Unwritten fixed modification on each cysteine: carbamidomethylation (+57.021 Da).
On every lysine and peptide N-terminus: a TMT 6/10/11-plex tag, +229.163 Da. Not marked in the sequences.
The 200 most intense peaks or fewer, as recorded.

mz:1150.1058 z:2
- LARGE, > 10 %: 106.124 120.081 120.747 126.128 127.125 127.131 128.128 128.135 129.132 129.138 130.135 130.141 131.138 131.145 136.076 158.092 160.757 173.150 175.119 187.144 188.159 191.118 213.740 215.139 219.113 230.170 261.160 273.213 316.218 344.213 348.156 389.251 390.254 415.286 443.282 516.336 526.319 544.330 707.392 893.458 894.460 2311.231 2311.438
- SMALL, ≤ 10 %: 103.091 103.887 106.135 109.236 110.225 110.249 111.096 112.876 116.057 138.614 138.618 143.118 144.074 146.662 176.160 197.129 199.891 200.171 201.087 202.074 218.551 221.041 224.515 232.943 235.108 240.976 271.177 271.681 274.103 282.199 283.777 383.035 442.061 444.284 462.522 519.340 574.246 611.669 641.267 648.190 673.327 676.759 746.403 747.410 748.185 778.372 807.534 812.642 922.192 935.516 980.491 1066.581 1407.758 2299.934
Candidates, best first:
#1 NVTYADSLIFAEIEDTIR, secure, 99%
Modifications: only the fixed ones
Elemental formula: C100[13C]4H164N23[15N]O34
Monoisotopic mass: 2298.1946 Da
Error: +1.0 ppm
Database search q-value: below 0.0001
Species: Drosophila melanogaster
Observed mass: 2298.197 Da
Order not fixed by the main ion series: A5-D6, L8-E12, I13-D15, T16-I17
Labelled peaks: 120.081 (imm F), 126.128 (tag reporter), 127.125 (tag reporter), 127.131 (tag reporter), 128.128 (tag reporter), 128.135 (tag reporter), 129.132 (tag reporter), 129.138 (tag reporter), 130.135 (tag reporter), 130.141 (tag reporter), 131.138 (tag reporter), 131.145 (tag reporter), 136.076 (imm Y), 158.092 (y1-NH3), 175.119 (y1), 230.170 (whole tag), 271.177 (y2-NH3), 274.103 (ADS internal), 316.218 (a1), 344.213 (b1), 348.156 (FAE internal), 389.251 (y3), 390.254 (y3 iso1), 415.286 (a2), 443.282 (b2), 444.284 (b2 iso1), 516.336 (a3), 526.319 (b3-H2O), 544.330 (b3), 707.392 (b4), 746.403 (y6), 747.410 (y6 iso1), 893.458 (b6), 894.460 (b6 iso1), 980.491 (b7)

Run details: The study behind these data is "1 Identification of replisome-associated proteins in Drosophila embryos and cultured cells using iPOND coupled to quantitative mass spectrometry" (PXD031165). Organism: Drosophila melanogaster. Experimental condition: material: whole embryos; time: 3-5 h after egg laying (post-MZT); extract: iPOND streptavidin pull-down of EdU-labelled nascent chromatin; multiplexed conditions: EdU pulse and thymidine chase replicates. Digestion enzyme: trypsin. Fragmentation type: HCD.